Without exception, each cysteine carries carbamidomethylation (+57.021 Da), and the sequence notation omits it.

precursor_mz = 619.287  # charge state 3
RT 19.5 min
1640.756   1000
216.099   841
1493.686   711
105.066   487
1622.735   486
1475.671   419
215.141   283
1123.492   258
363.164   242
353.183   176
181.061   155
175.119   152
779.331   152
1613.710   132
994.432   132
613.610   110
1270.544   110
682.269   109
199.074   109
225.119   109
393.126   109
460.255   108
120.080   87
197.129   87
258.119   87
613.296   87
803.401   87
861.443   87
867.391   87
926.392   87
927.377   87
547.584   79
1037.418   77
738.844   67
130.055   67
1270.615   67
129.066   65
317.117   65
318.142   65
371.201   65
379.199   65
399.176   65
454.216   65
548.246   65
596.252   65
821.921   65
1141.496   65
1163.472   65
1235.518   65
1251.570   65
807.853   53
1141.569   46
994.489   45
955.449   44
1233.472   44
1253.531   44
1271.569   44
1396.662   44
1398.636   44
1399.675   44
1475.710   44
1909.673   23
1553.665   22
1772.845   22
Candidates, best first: unidentified
Neutral mass: 1854.839 Da

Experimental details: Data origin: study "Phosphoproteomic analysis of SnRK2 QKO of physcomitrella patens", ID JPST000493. Digestion protease: trypsin. The instrument was TripleTOF 5600.